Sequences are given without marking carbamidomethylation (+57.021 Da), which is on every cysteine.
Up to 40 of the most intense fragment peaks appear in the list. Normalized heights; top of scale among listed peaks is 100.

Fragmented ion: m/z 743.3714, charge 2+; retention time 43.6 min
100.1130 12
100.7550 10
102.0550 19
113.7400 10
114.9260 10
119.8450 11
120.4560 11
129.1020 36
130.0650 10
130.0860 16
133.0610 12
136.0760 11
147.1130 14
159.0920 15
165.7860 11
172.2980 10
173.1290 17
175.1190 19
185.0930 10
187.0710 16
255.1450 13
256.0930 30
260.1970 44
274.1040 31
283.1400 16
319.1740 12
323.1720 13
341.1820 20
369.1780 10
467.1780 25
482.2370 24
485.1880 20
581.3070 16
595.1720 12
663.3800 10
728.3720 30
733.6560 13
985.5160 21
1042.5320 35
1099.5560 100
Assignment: EGSIGGGTVFVYSGR, 99%
Chemical formula: C65H100N18O22 | Calculated mass: 1484.7260 Da | Precursor error: +1.5 ppm | Explained intensity: 48% | Bond coverage: 10 of 14 | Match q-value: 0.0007 | Taxon: Mycobacterium tuberculosis | Precursor neutral mass: 1484.728 Da | Order taken from the database: E1-G2, G7-V9, S13-G14
What each peak is:
100.1130 12 ?
100.7550 10 ?
102.0550 19 a1
113.7400 10 ?
114.9260 10 ?
119.8450 11 ?
120.4560 11 ?
129.1020 36 ?
130.0650 10 ?
130.0860 16 ?
133.0610 12 ?
136.0760 11 immonium Y
147.1130 14 ?
159.0920 15 ?
165.7860 11 ?
172.2980 10 ?
173.1290 17 ?
175.1190 19 y1
185.0930 10 ?
187.0710 16 b2
255.1450 13 ?
256.0930 30 b3-H2O
260.1970 44 ?
274.1040 31 b3
283.1400 16 ?
319.1740 12 y3
323.1720 13 ?
341.1820 20 ?
369.1780 10 b4-H2O
467.1780 25 ?
482.2370 24 y4
485.1880 20 ?
581.3070 16 y5
595.1720 12 ?
663.3800 10 ?
728.3720 30 y6
733.6560 13 ?
985.5160 21 y9
1042.5320 35 y10
1099.5560 100 y11

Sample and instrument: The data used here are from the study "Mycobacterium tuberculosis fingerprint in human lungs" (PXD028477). Species listed for the study: Homo sapiens and Mycobacterium tuberculosis H37Rv. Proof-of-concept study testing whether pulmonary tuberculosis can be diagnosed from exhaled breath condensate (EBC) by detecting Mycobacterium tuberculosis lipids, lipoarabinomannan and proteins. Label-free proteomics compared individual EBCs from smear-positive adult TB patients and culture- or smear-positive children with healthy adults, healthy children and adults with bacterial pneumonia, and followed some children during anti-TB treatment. The sample: material: exhaled breath condensate; extract: total protein, trypsin digest. Proteolysis: trypsin. Acquisition instrument: Q Exactive HF-X.